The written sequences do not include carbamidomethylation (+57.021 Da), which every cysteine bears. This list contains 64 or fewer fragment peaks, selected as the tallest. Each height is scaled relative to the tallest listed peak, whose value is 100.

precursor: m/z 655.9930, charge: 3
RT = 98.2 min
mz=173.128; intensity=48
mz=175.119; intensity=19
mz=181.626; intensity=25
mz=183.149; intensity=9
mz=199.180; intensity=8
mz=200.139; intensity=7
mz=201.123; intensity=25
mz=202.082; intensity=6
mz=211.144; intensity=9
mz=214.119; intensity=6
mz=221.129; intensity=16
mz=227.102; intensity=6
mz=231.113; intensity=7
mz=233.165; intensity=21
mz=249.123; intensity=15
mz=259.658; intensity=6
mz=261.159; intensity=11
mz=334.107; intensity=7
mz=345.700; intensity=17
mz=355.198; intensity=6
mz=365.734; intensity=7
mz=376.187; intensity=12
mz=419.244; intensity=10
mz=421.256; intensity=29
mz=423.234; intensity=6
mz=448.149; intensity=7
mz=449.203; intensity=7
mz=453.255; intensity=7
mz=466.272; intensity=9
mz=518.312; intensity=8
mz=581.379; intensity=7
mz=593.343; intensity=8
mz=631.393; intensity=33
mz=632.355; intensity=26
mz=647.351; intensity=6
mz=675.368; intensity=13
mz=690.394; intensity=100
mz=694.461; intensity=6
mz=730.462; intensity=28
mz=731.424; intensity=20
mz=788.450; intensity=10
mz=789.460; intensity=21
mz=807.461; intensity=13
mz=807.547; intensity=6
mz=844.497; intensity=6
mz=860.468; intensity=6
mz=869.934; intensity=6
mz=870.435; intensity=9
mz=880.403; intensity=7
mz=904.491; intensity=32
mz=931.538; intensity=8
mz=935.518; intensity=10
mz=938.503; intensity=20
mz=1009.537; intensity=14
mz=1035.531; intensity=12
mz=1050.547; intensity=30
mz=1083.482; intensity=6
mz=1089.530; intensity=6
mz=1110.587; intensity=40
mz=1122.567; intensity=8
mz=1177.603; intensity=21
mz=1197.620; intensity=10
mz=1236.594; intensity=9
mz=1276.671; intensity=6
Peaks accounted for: 175.119 -> y1, 419.244 -> y3, 518.312 -> y4, 259.658 -> y4^2+, 632.355 -> y5, 731.424 -> y6, 860.468 -> y7, 1089.530 -> y9, 249.123 -> b2, 449.203 -> b4, 231.113 -> b2-18, 221.129 -> a2
Proposed peptide: TFAEVTDLDNEVNVMLR, 99%
Modified residues: none; Bonds covered: 9 of 16; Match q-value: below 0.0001; Measured neutral mass: 1964.957 Da; Order not fixed by the main ion series: T1-F2, A3-E4, V5-L8, D9-N10, M15-L16
Probable co-eluting peptide: IFDFLVDSINK, 2+, precursor 655.86. Ions: 261.159 -> b2, 376.187 -> b3, 675.368 -> y6, 788.450 -> y7, 935.518 -> y8, 1050.547 -> b9, 1197.620 -> y10

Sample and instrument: The sample analysed here came from Cricetulus griseus. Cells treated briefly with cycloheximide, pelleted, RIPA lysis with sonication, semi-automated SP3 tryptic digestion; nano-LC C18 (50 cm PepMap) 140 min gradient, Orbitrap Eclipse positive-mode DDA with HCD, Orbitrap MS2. The sample: strain: CHO-K1GS (non-antibody producing); material: cell pellet; medium: CD FortiCHO with 4 mM L-glutamine; treatment: cycloheximide before harvest; dose: 100 µg/ml for 5 min; time: 96 h (exponential phase). Protein cleavage by trypsin. Fragmentation: HCD; instrument: Orbitrap Eclipse.